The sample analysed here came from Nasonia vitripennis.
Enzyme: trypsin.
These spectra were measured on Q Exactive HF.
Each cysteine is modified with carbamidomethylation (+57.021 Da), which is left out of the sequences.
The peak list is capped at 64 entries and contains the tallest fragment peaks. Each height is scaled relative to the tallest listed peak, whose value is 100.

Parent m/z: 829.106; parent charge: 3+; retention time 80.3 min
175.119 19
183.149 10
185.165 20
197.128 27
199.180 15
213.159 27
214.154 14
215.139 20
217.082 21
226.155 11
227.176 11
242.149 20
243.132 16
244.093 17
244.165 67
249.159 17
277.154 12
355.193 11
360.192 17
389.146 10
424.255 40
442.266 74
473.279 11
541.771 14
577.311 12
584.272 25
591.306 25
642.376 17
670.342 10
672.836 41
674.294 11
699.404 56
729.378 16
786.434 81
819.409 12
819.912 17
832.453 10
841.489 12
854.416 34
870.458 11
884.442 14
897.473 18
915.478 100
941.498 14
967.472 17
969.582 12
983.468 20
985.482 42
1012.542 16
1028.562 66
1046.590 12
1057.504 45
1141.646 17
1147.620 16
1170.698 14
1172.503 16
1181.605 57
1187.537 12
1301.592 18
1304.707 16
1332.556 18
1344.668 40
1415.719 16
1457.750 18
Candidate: TDVDDKPITPVYILESGSIPTPK
Reliability: confident, 99%
Intensity explained: 66%
Bonds covered: 14 of 22
Measured neutral mass: 2484.296 Da
Residues whose order the peaks leave open: T1-D2, V3-K6, P7-I8, S18-I19, P20-T21, P22-K23
What each peak is: 244.165 -> y(2), 442.266 -> y(4), 642.376 -> y(6), 699.404 -> y(7), 786.434 -> y(8), 915.478 -> y(9), 1028.562 -> y(10), 1141.646 -> y(11), 1304.707 -> y(12), 217.082 -> b(2), 674.294 -> b(6), 884.442 -> b(8), 985.482 -> b(9), 541.771 -> b(10)(2+), 1181.605 -> b(11), 591.306 -> b(11)(2+), 1344.668 -> b(12), 672.836 -> b(12)(2+), 1457.750 -> b(13), 729.378 -> b(13)(2+), 226.155 -> y(2)-H2O, 424.255 -> y(4)-H2O, 897.473 -> y(9)-H2O, 967.472 -> b(9)-H2O, 197.128 -> internal PV, 199.180 -> internal IL-CO, 215.139 -> internal IT, 227.176 -> internal IL, 243.132 -> internal LE, 249.159 -> internal YI-CO, 277.154 -> internal YI, 360.192 -> internal PVY